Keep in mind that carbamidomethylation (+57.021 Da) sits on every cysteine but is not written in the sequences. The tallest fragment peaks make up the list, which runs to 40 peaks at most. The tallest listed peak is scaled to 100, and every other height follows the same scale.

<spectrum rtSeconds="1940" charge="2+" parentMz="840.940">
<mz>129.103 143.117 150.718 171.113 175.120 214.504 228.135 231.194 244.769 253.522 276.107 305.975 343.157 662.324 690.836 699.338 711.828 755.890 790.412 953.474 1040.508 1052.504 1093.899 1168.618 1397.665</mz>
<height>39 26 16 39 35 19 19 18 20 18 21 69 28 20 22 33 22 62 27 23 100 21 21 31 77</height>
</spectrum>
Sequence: AVINDKSYKENIMR (0.99)
PTMs: none
Chemical formula: C72H121N21O23S
Calculated mass: 1679.8665 Da
Matched intensity: 63%
Bond coverage: 8 of 13
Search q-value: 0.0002
Measured neutral mass: 1679.865 Da
Peak assignments:
y1 175.120
y5 662.324
y6 790.412
y7 953.474
y8 1040.508
y9 1168.618
y11 1397.665
y11++ 699.338
y12++ 755.890
b2 171.113
y11-NH3++ 690.836
a2 143.117
internal-IND 343.157

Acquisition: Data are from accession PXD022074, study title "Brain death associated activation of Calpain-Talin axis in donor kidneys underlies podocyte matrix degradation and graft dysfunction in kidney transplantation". Sample source (organism): Homo sapiens. Recorded for this sample: run type: fraction series; material: kidney cortex biopsy, pooled; fraction: gel slice 13. Cleavage enzyme: trypsin. Acquisition was done on Q Exactive HF.